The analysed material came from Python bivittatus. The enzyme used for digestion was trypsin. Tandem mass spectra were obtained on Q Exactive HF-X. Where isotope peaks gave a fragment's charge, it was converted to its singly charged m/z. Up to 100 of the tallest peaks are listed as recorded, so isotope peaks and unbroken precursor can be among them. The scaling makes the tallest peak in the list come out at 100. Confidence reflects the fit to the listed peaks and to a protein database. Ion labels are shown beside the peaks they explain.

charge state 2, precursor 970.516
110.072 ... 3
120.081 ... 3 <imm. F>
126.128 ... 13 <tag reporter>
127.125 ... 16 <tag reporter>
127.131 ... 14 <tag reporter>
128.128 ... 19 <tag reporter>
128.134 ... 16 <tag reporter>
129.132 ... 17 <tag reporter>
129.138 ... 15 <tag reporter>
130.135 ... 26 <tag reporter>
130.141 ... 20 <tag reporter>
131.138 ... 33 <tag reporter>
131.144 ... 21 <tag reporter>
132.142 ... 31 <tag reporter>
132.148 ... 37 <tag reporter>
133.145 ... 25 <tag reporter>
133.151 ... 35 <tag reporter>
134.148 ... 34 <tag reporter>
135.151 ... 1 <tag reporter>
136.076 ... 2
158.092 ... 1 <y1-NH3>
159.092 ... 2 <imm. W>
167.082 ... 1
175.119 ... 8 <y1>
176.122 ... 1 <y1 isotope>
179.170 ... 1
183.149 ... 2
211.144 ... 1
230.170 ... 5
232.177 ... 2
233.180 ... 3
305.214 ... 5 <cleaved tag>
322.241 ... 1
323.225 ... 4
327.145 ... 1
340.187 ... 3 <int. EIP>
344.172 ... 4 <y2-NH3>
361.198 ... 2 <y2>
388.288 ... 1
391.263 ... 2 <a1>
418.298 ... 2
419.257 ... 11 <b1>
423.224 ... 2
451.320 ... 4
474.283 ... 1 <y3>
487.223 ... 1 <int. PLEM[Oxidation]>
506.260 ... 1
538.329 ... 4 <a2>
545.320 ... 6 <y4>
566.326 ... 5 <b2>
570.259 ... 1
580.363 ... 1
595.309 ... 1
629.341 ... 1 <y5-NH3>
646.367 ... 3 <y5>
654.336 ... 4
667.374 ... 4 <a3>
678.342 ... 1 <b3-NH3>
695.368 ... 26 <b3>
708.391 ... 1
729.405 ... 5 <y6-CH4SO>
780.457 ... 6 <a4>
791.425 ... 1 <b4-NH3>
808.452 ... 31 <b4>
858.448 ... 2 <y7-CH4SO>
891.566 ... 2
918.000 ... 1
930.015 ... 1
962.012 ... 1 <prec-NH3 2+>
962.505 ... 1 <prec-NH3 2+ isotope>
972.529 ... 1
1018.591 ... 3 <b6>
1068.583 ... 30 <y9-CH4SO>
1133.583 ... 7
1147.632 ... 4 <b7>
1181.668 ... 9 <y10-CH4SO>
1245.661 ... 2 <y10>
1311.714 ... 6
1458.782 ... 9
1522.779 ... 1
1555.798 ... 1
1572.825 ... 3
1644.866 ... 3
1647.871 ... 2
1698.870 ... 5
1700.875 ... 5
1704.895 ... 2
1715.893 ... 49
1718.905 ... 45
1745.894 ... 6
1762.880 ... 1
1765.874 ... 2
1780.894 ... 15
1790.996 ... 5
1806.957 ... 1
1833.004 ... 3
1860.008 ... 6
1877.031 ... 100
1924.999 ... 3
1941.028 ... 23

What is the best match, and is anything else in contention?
{"[TMTpro]-NFEIPLEM[Oxidation]TALWR": "99%"}

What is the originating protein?
Chloride intracellular channel protein 2 (LOC103059061, A0A9F2KVK2), residues 202 to 214.